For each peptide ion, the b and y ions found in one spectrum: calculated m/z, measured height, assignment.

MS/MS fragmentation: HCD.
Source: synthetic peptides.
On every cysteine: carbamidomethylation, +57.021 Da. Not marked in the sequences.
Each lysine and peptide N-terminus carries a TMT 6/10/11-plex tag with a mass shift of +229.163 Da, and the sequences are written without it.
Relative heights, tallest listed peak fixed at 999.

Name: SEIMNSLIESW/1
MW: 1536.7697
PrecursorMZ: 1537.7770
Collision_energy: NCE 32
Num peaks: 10
317.202 60 b1
446.245 370 b2
559.329 539 b3
690.369 380 b4
804.412 539 b5
891.444 979 b6
1004.528 999 b7
1117.612 699 b8
1246.655 669 b9
1333.687 230 b10

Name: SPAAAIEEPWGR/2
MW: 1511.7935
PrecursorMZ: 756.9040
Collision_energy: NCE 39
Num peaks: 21
175.119 260 y1
232.140 70 y2
317.202 859 b1
414.255 20 b2
418.220 30 y3
485.292 160 b3
515.273 999 y4
556.329 260 b4
598.807 20 y11^2
627.366 440 b5
644.315 310 y5
740.450 210 b6
773.358 120 y6
869.493 270 b7
886.442 110 y7
957.479 140 y8
998.536 290 b8
1028.516 120 y9
1099.553 80 y10
1196.606 699 y11
1338.689 50 b11

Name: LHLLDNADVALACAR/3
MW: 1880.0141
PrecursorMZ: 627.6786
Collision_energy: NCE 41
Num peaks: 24
175.119 210 y1
240.660 190 b2^2
246.156 40 y2
297.202 190 b3^2
343.254 689 b1
353.744 60 b4^2
406.187 80 y3
411.258 290 b5^2
468.279 140 b6^2
477.224 210 y4
480.313 999 b2
503.798 80 b7^2
561.311 130 b8^2
590.308 230 y5
593.397 330 b3
661.345 370 y6
706.481 70 b4
760.413 210 y7
821.508 90 b5
875.440 180 y8
946.477 60 y9
1060.520 30 y10
1121.615 30 b8
1175.547 30 y11

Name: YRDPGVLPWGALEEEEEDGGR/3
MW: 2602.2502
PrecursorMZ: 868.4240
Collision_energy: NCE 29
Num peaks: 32
175.119 340 y1
232.140 50 y2
289.162 999 y3
332.684 679 b3^2
393.234 60 b1
404.189 150 y4
409.722 190 b5^2
459.256 509 b6^2
515.798 949 b7^2
533.231 190 y5
564.324 509 b8^2
657.364 280 b9^2
662.274 210 y6
664.362 430 b3
685.875 669 b10^2
721.393 619 b11^2
777.935 230 b12^2
787.342 380 y14^2
791.317 290 y7
818.436 220 b5
842.456 240 b13^2
906.978 170 b14^2
917.504 490 b6
920.359 440 y8
1030.588 989 b7
1049.402 609 y9
1158.055 170 b18^2
1162.486 509 y10
1233.523 360 y11
1290.544 979 y12
1476.624 330 y13
1573.677 559 y14

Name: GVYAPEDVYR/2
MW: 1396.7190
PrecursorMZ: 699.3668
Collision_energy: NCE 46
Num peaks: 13
175.119 999 y1
287.192 769 b1
338.182 160 y2
386.260 799 b2
437.251 609 y3
549.323 859 b3
552.278 140 y4
620.361 599 b4
778.373 90 y6
846.456 40 b6
849.410 50 y7
961.483 140 b7
1012.473 30 y8

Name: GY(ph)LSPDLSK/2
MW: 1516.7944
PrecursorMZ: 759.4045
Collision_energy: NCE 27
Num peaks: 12
287.192 90 b1
376.276 290 y1
463.308 240 y2
530.221 120 b2
576.392 999 y3
643.305 160 b3
730.337 250 b4
788.472 440 y5
875.504 160 y6
942.417 689 b6
988.588 110 y7
1055.501 80 b7

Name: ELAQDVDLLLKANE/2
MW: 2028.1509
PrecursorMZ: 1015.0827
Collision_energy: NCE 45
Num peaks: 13
359.213 999 b1
472.297 440 b2
543.334 260 b3
671.393 100 b4
690.398 80 y4
786.419 310 b5
803.482 50 y5
885.488 40 b6
916.567 20 y6
1000.515 290 b7
1029.651 10 y7
1113.599 70 b8
1226.683 20 b9

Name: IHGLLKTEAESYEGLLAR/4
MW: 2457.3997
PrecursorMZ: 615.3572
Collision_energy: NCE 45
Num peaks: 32
175.119 759 y1
240.660 769 b2^2
246.156 250 y2
269.171 809 b3^2
325.713 270 b4^2
343.254 739 b1
359.240 280 y3
374.258 340 b6^3
382.255 40 b5^2
407.941 60 b7^3
450.955 90 b8^3
472.324 110 y4
474.634 30 b9^3
480.313 350 b2
529.346 999 y5
537.335 839 b3
560.884 290 b6^2
611.408 70 b7^2
641.365 30 y15^3
650.419 400 b4
658.388 649 y6
675.929 350 b8^2
711.448 130 b9^2
763.503 90 b5
775.969 140 b10^2
819.485 40 b11^2
821.452 240 y7
848.459 30 y13^2
908.484 290 y8
1037.526 80 y9
1108.563 90 y10
1338.654 30 y12

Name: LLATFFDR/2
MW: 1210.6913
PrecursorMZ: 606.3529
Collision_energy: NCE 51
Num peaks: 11
175.119 999 y1
290.146 70 y2
343.254 669 b1
437.214 50 y3
456.338 529 b2
527.375 480 b3
584.283 40 y4
628.423 170 b4
685.330 20 y5
756.367 30 y6
869.452 20 y7